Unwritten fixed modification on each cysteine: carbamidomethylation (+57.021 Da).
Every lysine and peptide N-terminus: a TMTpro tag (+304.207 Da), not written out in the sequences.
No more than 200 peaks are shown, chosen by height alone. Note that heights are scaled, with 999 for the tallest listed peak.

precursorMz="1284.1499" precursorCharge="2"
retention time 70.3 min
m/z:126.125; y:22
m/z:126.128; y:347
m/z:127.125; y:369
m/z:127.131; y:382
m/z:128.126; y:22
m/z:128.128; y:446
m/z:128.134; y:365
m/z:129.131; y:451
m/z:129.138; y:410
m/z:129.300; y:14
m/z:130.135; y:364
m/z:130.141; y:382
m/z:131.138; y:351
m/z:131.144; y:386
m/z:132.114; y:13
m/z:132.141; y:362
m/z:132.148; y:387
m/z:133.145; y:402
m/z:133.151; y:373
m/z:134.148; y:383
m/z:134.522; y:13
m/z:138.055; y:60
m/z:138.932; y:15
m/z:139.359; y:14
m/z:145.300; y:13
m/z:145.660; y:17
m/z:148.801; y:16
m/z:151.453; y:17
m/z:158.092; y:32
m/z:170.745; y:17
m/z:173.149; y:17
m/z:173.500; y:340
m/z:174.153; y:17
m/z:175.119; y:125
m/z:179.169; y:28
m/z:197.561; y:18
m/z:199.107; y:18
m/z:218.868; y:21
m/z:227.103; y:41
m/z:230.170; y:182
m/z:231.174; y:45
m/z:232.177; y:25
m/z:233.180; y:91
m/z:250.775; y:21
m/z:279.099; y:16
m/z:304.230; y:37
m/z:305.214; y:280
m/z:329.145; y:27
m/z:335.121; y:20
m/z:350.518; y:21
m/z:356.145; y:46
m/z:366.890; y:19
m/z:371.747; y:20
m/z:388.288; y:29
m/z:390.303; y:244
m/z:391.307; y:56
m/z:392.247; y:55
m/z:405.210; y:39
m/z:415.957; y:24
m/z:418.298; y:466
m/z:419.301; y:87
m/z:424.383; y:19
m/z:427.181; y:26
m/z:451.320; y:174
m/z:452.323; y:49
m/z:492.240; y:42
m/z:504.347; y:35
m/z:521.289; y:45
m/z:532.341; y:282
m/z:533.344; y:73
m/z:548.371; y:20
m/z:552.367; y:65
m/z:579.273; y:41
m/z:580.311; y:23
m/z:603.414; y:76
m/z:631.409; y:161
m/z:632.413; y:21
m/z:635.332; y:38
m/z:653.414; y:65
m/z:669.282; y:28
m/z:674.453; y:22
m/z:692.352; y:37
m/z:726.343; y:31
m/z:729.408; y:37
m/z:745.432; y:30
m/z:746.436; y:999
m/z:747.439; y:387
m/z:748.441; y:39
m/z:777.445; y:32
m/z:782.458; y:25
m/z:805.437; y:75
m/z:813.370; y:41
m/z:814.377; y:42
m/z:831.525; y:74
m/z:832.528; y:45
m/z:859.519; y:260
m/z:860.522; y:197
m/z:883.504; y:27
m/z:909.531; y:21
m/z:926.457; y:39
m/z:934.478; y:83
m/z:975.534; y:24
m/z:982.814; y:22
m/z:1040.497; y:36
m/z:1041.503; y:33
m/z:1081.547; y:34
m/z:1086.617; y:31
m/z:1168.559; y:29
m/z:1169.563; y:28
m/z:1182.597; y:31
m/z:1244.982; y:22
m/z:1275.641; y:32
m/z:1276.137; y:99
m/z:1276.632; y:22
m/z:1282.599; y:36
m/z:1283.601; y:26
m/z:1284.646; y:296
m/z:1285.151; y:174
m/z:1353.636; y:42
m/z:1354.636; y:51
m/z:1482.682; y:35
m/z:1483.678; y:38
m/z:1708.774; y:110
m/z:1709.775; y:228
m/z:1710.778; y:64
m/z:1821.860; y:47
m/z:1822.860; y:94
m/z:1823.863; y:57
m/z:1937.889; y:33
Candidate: INVDIPEEANQNLSFSSTER (99%)
Mods: only the fixed ones | Molecular formula: C103[13C]7H176N28[15N]2O40 | Matched intensity: 78% | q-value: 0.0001 | Residues the ladder does not order: P6-E7, A9-N10, T18-E19
Peak labels:
m/z 126.125: tag reporter
m/z 126.128: tag reporter
m/z 127.125: tag reporter
m/z 127.131: tag reporter
m/z 128.126: tag reporter
m/z 128.128: tag reporter
m/z 128.134: tag reporter
m/z 129.131: tag reporter
m/z 129.138: tag reporter
m/z 130.135: tag reporter
m/z 130.141: tag reporter
m/z 131.138: tag reporter
m/z 131.144: tag reporter
m/z 132.141: tag reporter
m/z 132.148: tag reporter
m/z 133.145: tag reporter
m/z 133.151: tag reporter
m/z 134.148: tag reporter
m/z 158.092: y1-NH3
m/z 175.119: y1
m/z 199.107: internal PE-CO
m/z 227.103: internal PE
m/z 305.214: whole tag
m/z 329.145: internal NVD
m/z 356.145: internal PEE
m/z 390.303: a1
m/z 391.307: a1 13C
m/z 405.210: y3
m/z 418.298: b1
m/z 419.301: b1 13C
m/z 427.181: internal PEEA
m/z 492.240: y4
m/z 504.347: a2
m/z 532.341: b2
m/z 533.344: b2 13C
m/z 579.273: y5
m/z 603.414: a3
m/z 631.409: b3
m/z 632.413: b3 13C
m/z 669.282: internal PEEANQ
m/z 726.343: y6
m/z 729.408: b4-NH3
m/z 746.436: b4
m/z 747.439: b4 13C
m/z 748.441: b4 13C2
m/z 813.370: y7
m/z 814.377: y7 13C
m/z 831.525: a5
m/z 832.528: a5 13C
m/z 859.519: b5
m/z 860.522: b5 13C
m/z 926.457: y8
m/z 1040.497: y9
m/z 1041.503: y9 13C
m/z 1168.559: y10
m/z 1169.563: y10 13C
m/z 1275.641: parent-NH3++
m/z 1353.636: y12
m/z 1354.636: y12 13C
m/z 1482.682: y13
m/z 1483.678: y13 13C
m/z 1708.774: y15
m/z 1821.860: y16
m/z 1822.860: y16 13C
m/z 1823.863: y16 13C2

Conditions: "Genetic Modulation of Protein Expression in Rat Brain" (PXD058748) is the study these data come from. The analysed material came from Rattus norvegicus. The sample: material: whole brain. The protease here was trypsin. Fragmentation was carried out by HCD, with Orbitrap Fusion as the instrument.